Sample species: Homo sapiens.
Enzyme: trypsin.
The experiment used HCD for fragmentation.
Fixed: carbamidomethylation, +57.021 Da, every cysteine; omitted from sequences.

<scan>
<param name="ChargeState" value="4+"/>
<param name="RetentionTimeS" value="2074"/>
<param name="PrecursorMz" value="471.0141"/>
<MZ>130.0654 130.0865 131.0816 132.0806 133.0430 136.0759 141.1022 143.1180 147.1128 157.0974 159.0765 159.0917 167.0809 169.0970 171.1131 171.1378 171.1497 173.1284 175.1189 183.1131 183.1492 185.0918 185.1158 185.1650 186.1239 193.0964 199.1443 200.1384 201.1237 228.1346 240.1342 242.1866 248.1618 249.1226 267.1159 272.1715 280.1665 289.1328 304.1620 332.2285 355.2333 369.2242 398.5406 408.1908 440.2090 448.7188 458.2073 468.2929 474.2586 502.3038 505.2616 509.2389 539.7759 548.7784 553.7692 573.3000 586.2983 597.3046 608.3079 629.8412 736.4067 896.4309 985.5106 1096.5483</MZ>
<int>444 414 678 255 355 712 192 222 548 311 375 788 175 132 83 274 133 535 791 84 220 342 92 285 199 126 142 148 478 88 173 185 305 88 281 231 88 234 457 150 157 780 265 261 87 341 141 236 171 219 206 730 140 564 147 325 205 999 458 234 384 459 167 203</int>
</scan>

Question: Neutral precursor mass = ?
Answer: The neutral mass is 1880.027 Da, from (m/z − 1.00728) × 4.

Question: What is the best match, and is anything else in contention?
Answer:
  IKVVFTPSICKVTCTK (almost certain)

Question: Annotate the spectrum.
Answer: 147.1128 y1 | 248.1618 y2 | 408.1908 y3 | 509.2389 y4 | 608.3079 y5 | 736.4067 y6 | 896.4309 y7 | 448.7188 y7^2 | 505.2616 y8^2 | 1096.5483 y9 | 548.7784 y9^2 | 597.3046 y10^2 | 398.5406 y10^3 | 242.1866 b2 | 130.0865 y1-NH3 | 440.2090 y7-NH3^2 | 539.7759 y9-H2O^2 | 458.2073 internal PSIC | 586.2983 internal PSICK | 133.0430 immonium C(cam)

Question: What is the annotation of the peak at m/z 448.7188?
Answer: You are looking at y7^2 at m/z 448.7188, which corresponds to the last 7 residues (CKVTCTK), charge 2+.

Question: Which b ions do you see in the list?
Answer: b2.

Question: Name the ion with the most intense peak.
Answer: Peak at m/z 597.3046, assigned y10^2: the last 10 residues (PSICKVTCTK), charge 2+.